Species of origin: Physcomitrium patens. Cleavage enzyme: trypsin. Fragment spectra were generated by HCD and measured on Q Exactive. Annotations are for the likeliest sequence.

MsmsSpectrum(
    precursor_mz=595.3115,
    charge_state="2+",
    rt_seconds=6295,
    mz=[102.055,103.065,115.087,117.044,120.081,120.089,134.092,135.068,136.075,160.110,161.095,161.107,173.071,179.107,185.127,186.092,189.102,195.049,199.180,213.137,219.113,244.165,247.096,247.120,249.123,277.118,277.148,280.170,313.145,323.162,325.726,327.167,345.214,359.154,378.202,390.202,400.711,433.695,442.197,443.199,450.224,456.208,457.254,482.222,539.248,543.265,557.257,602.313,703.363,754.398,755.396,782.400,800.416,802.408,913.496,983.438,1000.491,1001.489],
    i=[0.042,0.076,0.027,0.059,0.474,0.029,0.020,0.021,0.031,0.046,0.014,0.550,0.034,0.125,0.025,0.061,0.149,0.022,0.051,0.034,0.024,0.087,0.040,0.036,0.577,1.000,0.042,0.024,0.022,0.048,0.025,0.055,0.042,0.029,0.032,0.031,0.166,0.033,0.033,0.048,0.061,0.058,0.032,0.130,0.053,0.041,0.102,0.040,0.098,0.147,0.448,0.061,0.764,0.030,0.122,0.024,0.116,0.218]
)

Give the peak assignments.
244.165 is y2; 345.214 is y3; 602.313 is y5; 703.363 is y6; 800.416 is y7; 400.711 is y7²⁺; 913.496 is y8; 457.254 is y8²⁺; 277.118 is b2; 390.202 is b3; 782.400 is y7-H2O; 249.123 is a2; 327.167 is internal PTQ; 359.154 is internal TQE; 456.208 is internal PTQE; 557.257 is internal PTQET; 102.055 is E immonium; 120.081 is F immonium

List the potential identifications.
FEIPTQETPK
Confidence: 99%
Next best: none close

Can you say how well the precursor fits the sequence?
The calculated m/z comes out at 595.3086, for an error of +4.9 ppm.

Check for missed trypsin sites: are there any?
No, none.